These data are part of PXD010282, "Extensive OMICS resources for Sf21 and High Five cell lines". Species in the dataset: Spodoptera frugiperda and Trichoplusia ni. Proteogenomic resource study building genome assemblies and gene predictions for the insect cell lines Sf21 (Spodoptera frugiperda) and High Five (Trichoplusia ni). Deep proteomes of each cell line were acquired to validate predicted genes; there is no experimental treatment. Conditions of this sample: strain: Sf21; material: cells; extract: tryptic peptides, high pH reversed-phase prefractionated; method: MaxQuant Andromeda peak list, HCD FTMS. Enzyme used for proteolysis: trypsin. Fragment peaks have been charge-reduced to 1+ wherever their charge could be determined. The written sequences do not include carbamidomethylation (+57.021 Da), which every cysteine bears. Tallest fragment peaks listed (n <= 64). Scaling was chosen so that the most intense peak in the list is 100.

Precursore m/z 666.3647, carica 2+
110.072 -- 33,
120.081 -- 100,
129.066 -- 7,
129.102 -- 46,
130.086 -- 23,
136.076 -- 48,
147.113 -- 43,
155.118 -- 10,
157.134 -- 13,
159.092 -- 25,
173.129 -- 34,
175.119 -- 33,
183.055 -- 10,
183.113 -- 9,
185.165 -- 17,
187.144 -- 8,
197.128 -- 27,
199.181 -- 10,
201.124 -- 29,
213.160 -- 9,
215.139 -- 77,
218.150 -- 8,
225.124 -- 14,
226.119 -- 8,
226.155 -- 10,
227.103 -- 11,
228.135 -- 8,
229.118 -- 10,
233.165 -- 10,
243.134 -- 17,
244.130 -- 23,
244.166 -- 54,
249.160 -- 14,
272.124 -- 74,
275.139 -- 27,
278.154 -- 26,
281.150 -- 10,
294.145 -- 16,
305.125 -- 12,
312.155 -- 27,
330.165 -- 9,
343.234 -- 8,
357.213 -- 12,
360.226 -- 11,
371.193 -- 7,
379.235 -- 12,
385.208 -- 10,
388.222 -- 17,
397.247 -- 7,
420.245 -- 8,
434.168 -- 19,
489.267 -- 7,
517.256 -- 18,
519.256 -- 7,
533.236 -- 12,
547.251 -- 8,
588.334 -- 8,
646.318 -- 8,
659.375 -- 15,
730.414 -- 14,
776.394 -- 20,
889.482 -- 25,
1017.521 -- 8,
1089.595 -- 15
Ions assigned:
  147.11 y1
  244.17 y2
  343.23 y3
  776.39 y6
  889.48 y7
  1089.60 y9
  243.13 b2
  330.17 b3
  129.10 y1-H2O
  130.09 y1-NH3
  226.16 y2-H2O
  225.12 b2-H2O
  312.16 b3-H2O
  215.14 a2
  434.17 internal-NW[Trp->Kynurenin]E
  533.24 internal-NW[Trp->Kynurenin]EV
  547.25 internal-LNW[Trp->Kynurenin]E
  159.09 Imm-W
Sequence: ELSILNW[Trp->Kynurenin]EVPK [highly likely]
Modified residues: oxidation to kynurenine on W7 | Chemical formula: C61H98N14O19 | Error: +1.2 ppm | Matched intensity: 35% | Measured neutral mass: 1330.715 Da | Residues whose order the peaks leave open: E1-L2, N6-E8